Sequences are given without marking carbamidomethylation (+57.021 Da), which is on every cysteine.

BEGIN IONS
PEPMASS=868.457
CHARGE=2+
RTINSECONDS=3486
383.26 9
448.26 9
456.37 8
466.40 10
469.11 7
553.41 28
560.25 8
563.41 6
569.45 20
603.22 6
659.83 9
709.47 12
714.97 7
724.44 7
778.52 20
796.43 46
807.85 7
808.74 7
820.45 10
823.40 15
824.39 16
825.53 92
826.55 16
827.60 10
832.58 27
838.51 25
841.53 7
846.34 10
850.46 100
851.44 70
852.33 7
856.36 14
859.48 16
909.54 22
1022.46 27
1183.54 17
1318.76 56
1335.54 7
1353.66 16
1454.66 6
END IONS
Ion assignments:
  383.26 y3
  553.41 y5
  659.83 y13²⁺
  709.47 y7
  714.97 y14-H2O²⁺
  820.45 y8-H2O
  838.51 y8
  859.48 p-H2O²⁺
  909.54 y9
  1183.54 b12
  1318.76 y13
  1353.66 b14
  1454.66 b15
Leading candidate: ASMQPAQIAEGVGITTR(+6.02) (prob. 0.99)
PTMs: a heavy SILAC label on R17
Calculated monoisotopic mass: 1734.9030 Da
Backbone bonds with an ion: 7 of 16
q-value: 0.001
From protein: Nuclear mitotic apparatus protein 1 (Numa1, E9Q7G0)
Position in protein: 1950-1966
Observed mass: 1734.899 Da
Order not shown by the fragments: A1-Q4, P5-I8, G11-V12, G13-I14, T16-R17

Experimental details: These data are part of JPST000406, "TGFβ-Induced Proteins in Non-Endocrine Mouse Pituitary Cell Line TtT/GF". The sample was prepared from Mus musculus. Sample conditions: strain: TtT/GF; material: cultured cells; silac mix: vehicle (light) and SB431542 TGFβ receptor I inhibitor (heavy); fraction: fraction 11. Protease used: trypsin. Mass spectrometer: LTQ Orbitrap. Expect fragment mass errors of up to 0.5 m/z.